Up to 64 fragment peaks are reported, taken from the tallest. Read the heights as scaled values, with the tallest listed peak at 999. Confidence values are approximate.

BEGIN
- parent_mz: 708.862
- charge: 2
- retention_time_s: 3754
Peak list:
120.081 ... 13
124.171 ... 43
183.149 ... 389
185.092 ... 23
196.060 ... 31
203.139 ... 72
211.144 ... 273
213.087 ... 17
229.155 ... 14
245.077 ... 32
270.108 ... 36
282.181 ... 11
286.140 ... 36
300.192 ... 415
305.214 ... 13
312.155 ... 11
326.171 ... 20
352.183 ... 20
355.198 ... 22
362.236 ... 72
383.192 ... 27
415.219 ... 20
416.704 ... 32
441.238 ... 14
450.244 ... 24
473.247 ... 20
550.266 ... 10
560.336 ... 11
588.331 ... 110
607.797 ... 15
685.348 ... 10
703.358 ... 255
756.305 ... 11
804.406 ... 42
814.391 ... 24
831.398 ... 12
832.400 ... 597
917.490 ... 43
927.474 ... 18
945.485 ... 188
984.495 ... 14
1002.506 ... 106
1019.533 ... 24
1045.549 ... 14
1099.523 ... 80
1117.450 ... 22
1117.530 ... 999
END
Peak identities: 183.149: PL-CO internal, 185.092: DP-CO internal, 203.139: y2, 211.144: PL internal, 213.087: DP internal, 245.077: ED internal, 270.108: GDP internal, 282.181: y3-H2O, 286.140: IGD internal, 300.192: y3, 305.214: intact tag, 326.171: DPL internal, 362.236: b1, 383.192: IGDP internal, 415.219: y4, 560.336: a3, 588.331: b3, 685.348: b4-H2O, 703.358: b4, 804.406: a5, 814.391: b5-H2O, 832.400: b5, 917.490: a6, 927.474: b6-H2O, 945.485: b6, 984.495: b7-H2O, 1002.506: b7, 1099.523: b8-H2O, 1117.530: b8
Suggested sequence: (+304.21)-GPEDEIGDPLA
How sure: 99%
Formula: C55[13C]7H98N12[15N]2O23
Intensity explained: 92%
Cleavages seen: 8 of 10
Stretches of unproven order: P2-E3, L10-A11

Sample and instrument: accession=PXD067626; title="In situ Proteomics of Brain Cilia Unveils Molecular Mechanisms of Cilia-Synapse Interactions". Taxonomy: Mus musculus. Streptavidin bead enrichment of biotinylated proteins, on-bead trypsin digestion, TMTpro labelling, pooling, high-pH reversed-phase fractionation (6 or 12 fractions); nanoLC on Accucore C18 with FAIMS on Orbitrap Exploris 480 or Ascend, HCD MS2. The peptides come from proteins digested with trypsin. Spectra were acquired by HCD fragmentation.